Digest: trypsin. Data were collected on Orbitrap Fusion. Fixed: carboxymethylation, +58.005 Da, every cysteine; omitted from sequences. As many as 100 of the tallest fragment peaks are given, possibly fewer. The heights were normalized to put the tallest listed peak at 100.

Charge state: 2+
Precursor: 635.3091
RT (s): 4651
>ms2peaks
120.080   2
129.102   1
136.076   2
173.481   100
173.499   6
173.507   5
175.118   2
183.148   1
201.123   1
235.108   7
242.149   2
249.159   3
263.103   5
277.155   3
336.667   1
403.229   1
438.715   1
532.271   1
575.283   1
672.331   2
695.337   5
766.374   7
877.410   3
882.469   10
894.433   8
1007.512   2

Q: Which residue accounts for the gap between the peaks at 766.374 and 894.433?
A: The interval measures 128.059 and matches glutamine (Q), residue mass 128.059.

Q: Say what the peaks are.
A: {"175.12": "y1", "403.23": "y3", "532.27": "y4", "695.34": "y5", "766.37": "y6", "894.43": "y7", "1007.51": "y8", "263.10": "b2", "575.28": "b5", "877.41": "y7-NH3", "438.72": "y7-H2O++", "235.11": "a2", "120.08": "F immonium", "136.08": "Y immonium"}

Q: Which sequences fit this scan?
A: DFIQAYEEVR (prob. 0.99)

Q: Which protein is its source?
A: Plectin (PLEC, A0A8D0TKH2), residues 15 to 24.

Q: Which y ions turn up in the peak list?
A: y1, y3, y4, y5, y6, y7 and y8.

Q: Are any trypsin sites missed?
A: Missed sites: 0.

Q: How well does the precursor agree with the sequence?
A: The calculated m/z equals 635.3091; accordingly, the error equals -0.1 ppm.